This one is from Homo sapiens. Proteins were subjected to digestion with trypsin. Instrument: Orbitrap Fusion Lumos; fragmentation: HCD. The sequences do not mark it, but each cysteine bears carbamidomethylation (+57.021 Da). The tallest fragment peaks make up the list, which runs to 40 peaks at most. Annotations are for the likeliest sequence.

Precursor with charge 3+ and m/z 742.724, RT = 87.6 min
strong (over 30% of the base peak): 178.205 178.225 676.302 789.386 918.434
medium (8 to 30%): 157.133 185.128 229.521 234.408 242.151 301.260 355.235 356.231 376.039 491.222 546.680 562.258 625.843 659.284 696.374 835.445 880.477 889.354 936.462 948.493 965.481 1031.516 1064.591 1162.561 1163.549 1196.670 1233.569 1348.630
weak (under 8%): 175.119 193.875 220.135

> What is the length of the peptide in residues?
The peptide is 20 residues long.

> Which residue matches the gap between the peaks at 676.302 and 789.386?
Difference 113.084, in line with leucine or isoleucine (L/I) (residue mass 113.084).

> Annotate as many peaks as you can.
175.119 y1, 491.222 y4, 562.258 y5, 676.302 y6, 789.386 y7, 918.434 y8, 1031.516 y9, 1162.561 y10, 1233.569 y11, 1348.630 y12, 936.462 y16++, 185.128 b2, 355.235 b4, 1064.591 b10, 659.284 y6-NH3, 157.133 a2, 356.231 internal LK[+114.0429]

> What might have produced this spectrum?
{"ALLGPALK[+114.0429]DAMLELNASNDR": "98%"}

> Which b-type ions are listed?
b2, b4 and b10.

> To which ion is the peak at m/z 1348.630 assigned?
The signal at m/z 1348.630 corresponds to y12, namely the last 12 residues (DAMLELNASNDR), charge 1+.